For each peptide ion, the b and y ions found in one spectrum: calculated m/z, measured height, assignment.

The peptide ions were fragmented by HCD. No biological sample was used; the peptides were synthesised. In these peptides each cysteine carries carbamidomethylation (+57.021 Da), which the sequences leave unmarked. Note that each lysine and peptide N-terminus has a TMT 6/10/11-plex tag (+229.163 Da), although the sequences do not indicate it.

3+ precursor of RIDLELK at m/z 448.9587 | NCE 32
193.639	3	b1 2+
307.695	100	b3 2+
364.237	3	b4 2+
376.276	27	y1
428.758	17	b5 2+
485.300	3	b6 2+
489.360	27	y2
614.382	3	b3
618.402	13	y3
731.486	27	y4
856.509	3	b5

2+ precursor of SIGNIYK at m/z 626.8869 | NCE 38
317.202	100	b1
376.276	73	y1
430.286	33	b2
487.308	20	b3
539.339	62	y2
601.351	61	b4
652.423	23	y3
714.435	30	b5
766.466	9	y4
823.488	31	y5
877.498	14	b6
936.572	13	y6

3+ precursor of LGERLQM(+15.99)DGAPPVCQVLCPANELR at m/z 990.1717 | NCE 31
175.119	6	y1
288.203	12	y2
594.816	56	b8 2+
658.845	38	b10 2+
699.378	31	y6
707.372	19	b11 2+
805.432	12	b13 2+
826.916	100	y14 2+
859.409	25	y7
885.447	6	b14 2+
949.477	19	b15 2+
972.493	31	y8
999.011	19	b16 2+
1055.553	12	b17 2+
1071.562	19	y9
1135.568	6	b18 2+
1199.620	12	y10
1316.683	38	b10
1359.651	19	y11
1555.772	12	y13
1652.825	6	y14
1780.883	12	y16